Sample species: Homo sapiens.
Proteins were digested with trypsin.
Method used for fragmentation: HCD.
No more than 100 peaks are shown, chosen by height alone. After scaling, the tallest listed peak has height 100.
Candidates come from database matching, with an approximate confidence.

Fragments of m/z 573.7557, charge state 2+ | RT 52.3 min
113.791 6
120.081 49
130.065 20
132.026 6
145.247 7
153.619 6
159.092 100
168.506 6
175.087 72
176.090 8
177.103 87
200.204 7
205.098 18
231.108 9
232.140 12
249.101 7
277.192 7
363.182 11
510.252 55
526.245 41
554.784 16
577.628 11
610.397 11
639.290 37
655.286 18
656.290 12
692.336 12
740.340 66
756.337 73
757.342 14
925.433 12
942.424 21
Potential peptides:
- GFWTEFM(ox)GR (98%)
PTMs: oxidation on M7 | Theoretical neutral mass: 1145.4964 Da | Backbone bonds with an ion: 5 of 8 | Protein match: Pyridoxal phosphate phosphatase PHOSPHO2 (PHOSPHO2, Q8TCD6) | Taxon: Homo sapiens | Observed mass: 1145.497 Da | Order not shown by the fragments: G1-F2, F6-M7, G8-R9
Explained peaks:
imm F 120.08
imm W 159.09
a2 177.10
b2 205.10
y2 232.14
a3 363.18
y4 526.25
y5 655.29
y5 isotope 656.29
y6-CH4SO 692.34
y6 756.34
y6 isotope 757.34
y7 942.42